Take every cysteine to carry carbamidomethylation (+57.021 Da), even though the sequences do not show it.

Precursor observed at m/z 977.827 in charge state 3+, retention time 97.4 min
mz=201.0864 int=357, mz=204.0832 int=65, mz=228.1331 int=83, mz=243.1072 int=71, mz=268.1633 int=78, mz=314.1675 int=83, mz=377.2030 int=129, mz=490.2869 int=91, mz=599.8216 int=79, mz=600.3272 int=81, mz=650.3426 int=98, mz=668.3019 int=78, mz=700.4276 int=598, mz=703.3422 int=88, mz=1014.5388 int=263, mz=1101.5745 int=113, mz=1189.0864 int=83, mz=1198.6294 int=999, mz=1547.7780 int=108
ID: EAINQETVQQKDTFTPSGQEPILTEK, probability 0.90
Elemental formula: C126H203N33O47
Calculated mass: 2930.4509 Da
Bond coverage: 10 of 25
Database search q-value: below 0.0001
Precursor neutral mass: 2930.459 Da
Residues the ladder does not order: E1-A2, N4-D12, T13-F14, G18-E20, P21-I22, T24-K26
Peak labels: 1198.63 (y11), 700.43 (y6), 201.09 (b2), 1014.54 (y9), 377.20 (y3), 1101.57 (y10), 1547.78 (y14), 650.34 (y12++), 490.29 (y4), 314.17 (b3), 228.13 (int. IN), 600.33 (y11++ 13C), 599.82 (y11++), 243.11 (int. NQ)

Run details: Organisms in this study: Macaca mulatta and Rattus norvegicus. Experimental condition: material: dorsolateral prefrontal cortex; time: 19.5 years of age; age group: aged, low tau phosphorylation; extract: heat-stable fraction, total lysate (unenriched). Protease used: trypsin. The measurements were made on Q Exactive.